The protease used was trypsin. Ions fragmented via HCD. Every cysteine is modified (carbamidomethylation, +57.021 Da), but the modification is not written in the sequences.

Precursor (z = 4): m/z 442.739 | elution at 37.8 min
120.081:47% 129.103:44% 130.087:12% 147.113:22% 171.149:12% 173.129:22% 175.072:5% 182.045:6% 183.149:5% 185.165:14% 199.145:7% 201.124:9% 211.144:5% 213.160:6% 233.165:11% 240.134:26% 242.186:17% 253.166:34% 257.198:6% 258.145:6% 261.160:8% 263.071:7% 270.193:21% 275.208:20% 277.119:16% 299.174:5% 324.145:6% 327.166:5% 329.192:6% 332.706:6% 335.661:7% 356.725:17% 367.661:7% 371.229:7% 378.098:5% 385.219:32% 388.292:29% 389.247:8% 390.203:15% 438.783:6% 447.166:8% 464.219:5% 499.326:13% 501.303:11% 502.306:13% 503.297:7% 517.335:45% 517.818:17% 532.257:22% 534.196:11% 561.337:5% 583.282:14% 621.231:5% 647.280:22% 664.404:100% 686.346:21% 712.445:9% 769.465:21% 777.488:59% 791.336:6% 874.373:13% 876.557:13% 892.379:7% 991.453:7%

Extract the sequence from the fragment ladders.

A neutral mass of 1766.927 Da follows from the precursor at m/z 442.739 with charge 4+.

y ladder, read from the C-terminal end, beginning with water plus a proton (19.018):
y1 147.113: +128.095 = K
y2 275.208: +128.095 = K
y3 388.292: +113.084 = L/I
y4 517.335: +129.043 = E
y5 664.404: +147.069 = F
y6 777.488: +113.084 = L/I
y7 876.557: +99.069 = V
Final y -> MH+: 891.38 = an unread stretch

b ions in order from the N-terminus, measured from a proton (1.007):
b2 270.193: +269.186 = a gap that could be L/I + R
b3 385.219: +115.026 = D
b4 532.257: +147.038 = M(+15.99)
b5 647.280: +115.023 = D
b7 791.336: +144.056 = a gap that could be G + S
b8 892.379: +101.043 = T
b9 991.453: +99.074 = V

Result: (269.186 Da)DM[Oxidation]D(144.056 Da)TVLFELKK, incomplete where a mass is shown. L is written for L/I.

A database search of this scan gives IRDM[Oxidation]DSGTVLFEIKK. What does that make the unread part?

IR accounts for the 269.186 gap (calc. 269.185).
SG accounts for the 144.056 gap (calc. 144.053).
Its calculated mass is 1766.924 Da, and the precursor gives 1766.927.

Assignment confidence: 0.99
Labelled peaks: 120.081 = immonium F; 129.103 = y1-H2O; 130.087 = y1-NH3; 147.113 = y1; 173.129 = internal TV-CO; 185.165 = internal VL-CO; 201.124 = internal TV; 213.160 = internal VL; 233.165 = internal LF-CO; 240.134 = internal GTV-H2O; 242.186 = internal IK; 253.166 = b2-NH3; 257.198 = y2-H2O; 258.145 = internal GTV; 261.160 = internal LF; 263.071 = internal DM[Oxidation]; 270.193 = b2; 275.208 = y2; 277.119 = internal FE; 324.145 = b5^2; 332.706 = y5^2; 367.661 = b6^2; 371.229 = internal EIK; 378.098 = internal DM[Oxidation]D; 385.219 = b3; 388.292 = y3; 389.247 = y6^2; 390.203 = internal LFE; 438.783 = y7^2; 499.326 = y4-H2O; 517.335 = y4; 517.818 = y9^2; 532.257 = b4; 534.196 = internal RDM[Oxidation]D; 561.337 = y10^2; 583.282 = b5-CH4SO; 647.280 = b5; 664.404 = y5; 777.488 = y6; 791.336 = b7; 874.373 = b8-H2O; 876.557 = y7; 892.379 = b8; 991.453 = b9